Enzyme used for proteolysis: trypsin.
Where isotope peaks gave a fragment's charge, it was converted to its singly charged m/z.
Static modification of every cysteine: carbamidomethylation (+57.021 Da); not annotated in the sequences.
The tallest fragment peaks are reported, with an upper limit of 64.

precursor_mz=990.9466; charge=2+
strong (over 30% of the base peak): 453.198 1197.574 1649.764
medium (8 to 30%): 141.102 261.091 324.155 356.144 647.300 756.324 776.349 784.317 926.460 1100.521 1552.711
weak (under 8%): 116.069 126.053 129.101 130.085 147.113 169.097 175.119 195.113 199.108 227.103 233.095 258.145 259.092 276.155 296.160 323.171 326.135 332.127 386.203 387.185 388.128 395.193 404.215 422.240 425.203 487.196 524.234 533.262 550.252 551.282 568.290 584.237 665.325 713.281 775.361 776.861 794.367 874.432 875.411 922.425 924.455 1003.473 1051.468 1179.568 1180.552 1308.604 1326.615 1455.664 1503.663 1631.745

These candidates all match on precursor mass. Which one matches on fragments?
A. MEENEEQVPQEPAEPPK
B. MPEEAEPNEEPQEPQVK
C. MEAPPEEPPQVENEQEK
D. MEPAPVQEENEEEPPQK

C; MEAPPEEPPQVENEQEK. Matched ions (b and y): 2 for A, 3 for B, 18 for C and 6 for D.

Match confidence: 99%
Assigned peaks:
147.113,y1
276.155,y2
404.215,y3
533.262,y4
647.300,y5
776.349,y6
875.411,y7
1003.473,y8
1100.521,y9
1197.574,y10
1326.615,y11
1455.664,y12
1552.711,y13
776.861,y13^2+
1649.764,y14
261.091,b2
332.127,b3
784.317,b7
129.101,y1-H2O
130.085,y1-NH3
258.145,y2-H2O
386.203,y3-H2O
387.185,y3-NH3
1179.568,y10-H2O
1180.552,y10-NH3
1308.604,y11-H2O
1631.745,y14-H2O
233.095,a2
756.324,a7
141.102,internal-AP-CO
169.097,internal-AP
195.113,internal-PP
199.108,internal-PE-CO
227.103,internal-PE
259.092,internal-EE
323.171,internal-PPQ
324.155,internal-PPE
356.144,internal-PEE
395.193,internal-EAPP
422.240,internal-PPQV
453.198,internal-PPEE
550.252,internal-PPEEP
551.282,internal-PPQVE
665.325,internal-PPQVEN